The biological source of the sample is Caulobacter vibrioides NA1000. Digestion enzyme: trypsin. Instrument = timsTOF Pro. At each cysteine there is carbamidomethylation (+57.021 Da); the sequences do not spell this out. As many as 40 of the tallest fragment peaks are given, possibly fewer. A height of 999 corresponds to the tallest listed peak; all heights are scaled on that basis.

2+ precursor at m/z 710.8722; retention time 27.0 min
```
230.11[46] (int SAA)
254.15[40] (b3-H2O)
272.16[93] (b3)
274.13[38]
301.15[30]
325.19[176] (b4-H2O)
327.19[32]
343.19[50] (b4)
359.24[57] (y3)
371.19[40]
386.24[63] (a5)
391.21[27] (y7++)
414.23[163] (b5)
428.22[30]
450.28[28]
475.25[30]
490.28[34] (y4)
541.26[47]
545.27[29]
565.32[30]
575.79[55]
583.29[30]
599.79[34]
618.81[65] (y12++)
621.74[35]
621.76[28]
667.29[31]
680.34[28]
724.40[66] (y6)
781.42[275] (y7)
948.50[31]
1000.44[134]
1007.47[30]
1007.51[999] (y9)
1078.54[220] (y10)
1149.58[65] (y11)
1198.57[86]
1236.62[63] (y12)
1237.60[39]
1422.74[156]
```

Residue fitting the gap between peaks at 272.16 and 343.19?
The spacing of 71.03 matches alanine (A), whose residue mass is 71.04.

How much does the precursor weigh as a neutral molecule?
1419.730 Da, calculated as (m/z − 1.00728) × 2.

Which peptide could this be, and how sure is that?
1. ALSAAPEGPHMAIR: 0.99

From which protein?
ACT domain protein (CCNA_01092, A0A0H3C6G6), residues 54 to 67.

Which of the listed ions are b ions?
b3, b4 and b5.

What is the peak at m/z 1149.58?
The ion y11 accounts for m/z 1149.58: the last 11 residues (AAPEGPHMAIR), charge 1+.

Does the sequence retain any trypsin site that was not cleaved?
No site was missed.